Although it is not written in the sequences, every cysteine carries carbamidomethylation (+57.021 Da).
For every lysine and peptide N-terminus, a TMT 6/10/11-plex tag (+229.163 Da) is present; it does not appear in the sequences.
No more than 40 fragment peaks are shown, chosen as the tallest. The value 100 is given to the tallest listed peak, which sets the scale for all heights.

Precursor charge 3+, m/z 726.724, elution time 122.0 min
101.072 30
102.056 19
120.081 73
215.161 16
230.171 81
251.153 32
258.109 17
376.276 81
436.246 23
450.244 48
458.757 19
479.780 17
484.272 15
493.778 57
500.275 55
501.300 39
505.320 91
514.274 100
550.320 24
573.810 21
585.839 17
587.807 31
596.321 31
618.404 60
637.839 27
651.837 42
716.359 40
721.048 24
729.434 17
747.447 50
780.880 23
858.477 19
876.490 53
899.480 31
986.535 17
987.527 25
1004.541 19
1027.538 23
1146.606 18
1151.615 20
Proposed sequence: RDPTAEQFQEELEK
Confidence: firm
Chemical formula: C89[13C]8H154N22[15N]2O32; Calculated monoisotopic mass: 2177.1370 Da; Explained intensity: 81%; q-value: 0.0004
Fragment annotation: y1 at 376.28 | y2 at 505.32 | y3 at 618.40 | y4 at 747.45 | y5 at 876.49 | y6 at 1004.54 | y7 at 1151.62 | b2 at 501.30 | b2(2+) at 251.15 | b6 at 899.48 | b6(2+) at 450.24 | b7 at 1027.54 | b7(2+) at 514.27 | b8(2+) at 587.81 | b9(2+) at 651.84 | b10(2+) at 716.36 | b11(2+) at 780.88 | y4-H2O at 729.43 | y5-H2O at 858.48 | y6-H2O at 986.54 | y6-NH3 at 987.53 | y6-H2O(2+) at 493.78 | b2-NH3 at 484.27 | precursor-NH3(3+) at 721.05 | int. EQ at 258.11 | immonium Q at 101.07 | immonium E at 102.06 | immonium F at 120.08 | tag ion at 230.17

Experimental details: Digested with trypsin. Measured on Q Exactive HF.